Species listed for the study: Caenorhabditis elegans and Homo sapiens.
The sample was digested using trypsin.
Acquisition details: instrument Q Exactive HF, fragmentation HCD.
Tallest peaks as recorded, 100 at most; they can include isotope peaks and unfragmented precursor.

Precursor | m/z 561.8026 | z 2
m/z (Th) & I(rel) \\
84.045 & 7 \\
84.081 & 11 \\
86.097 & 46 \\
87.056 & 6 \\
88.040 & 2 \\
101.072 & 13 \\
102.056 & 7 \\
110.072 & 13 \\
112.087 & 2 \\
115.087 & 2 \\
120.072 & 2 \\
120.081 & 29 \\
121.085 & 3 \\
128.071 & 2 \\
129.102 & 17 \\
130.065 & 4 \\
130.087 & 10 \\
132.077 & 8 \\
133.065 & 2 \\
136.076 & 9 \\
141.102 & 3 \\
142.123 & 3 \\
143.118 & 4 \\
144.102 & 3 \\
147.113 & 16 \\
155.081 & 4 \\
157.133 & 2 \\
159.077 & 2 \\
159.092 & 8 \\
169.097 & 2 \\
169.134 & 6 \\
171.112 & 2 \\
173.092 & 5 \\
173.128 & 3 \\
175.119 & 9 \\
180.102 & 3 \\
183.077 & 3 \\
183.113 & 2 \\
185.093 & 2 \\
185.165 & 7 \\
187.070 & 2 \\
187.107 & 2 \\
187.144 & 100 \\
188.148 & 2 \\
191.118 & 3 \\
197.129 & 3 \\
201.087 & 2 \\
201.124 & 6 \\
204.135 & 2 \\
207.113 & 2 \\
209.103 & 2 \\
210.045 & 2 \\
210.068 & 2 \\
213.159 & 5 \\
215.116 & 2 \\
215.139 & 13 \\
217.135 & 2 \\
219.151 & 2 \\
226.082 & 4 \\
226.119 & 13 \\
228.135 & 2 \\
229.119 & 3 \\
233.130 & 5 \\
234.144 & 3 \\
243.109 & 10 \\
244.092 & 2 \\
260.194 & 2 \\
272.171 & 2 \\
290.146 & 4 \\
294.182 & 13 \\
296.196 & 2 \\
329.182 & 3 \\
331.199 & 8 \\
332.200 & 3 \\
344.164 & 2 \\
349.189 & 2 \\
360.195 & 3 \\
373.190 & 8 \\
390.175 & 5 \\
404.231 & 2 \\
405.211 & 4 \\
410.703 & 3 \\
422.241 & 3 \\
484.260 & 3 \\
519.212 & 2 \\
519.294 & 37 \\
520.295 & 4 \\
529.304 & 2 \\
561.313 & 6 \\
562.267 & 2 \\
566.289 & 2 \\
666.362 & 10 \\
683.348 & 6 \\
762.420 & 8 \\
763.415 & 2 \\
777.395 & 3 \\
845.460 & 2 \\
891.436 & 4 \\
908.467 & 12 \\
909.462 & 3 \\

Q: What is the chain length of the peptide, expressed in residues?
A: Residue count: 9.

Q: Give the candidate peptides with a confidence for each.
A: TINQFPQFK (confidence 99%)

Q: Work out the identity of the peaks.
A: Imm-Q-NH3 84.045 | Imm-K-NH3 84.081 | Imm-L/I 86.097 | Imm-N 87.056 | Imm-Q 101.072 | Imm-F 120.081 | Imm-F isotope 121.085 | y1-H2O 129.102 | y1-NH3 130.087 | y1 147.113 | a2 187.144 | a2 isotope 188.148 | b2-H2O 197.129 | int. NQ-CO 215.116 | b2 215.139 | int. PQ 226.119 | int. IN 228.135 | int. NQ 243.109 | y2 294.182 | b3 329.182 | int. QFP 373.190 | int. NQF 390.175 | y3-H2O 404.231 | y3-NH3 405.211 | y3 422.241 | y4 519.294 | y4 isotope 520.295 | y5 666.362 | b6-H2O 683.348 | y6-NH3 777.395 | y7-NH3 891.436 | y7 908.467

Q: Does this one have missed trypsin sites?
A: No missed cleavages.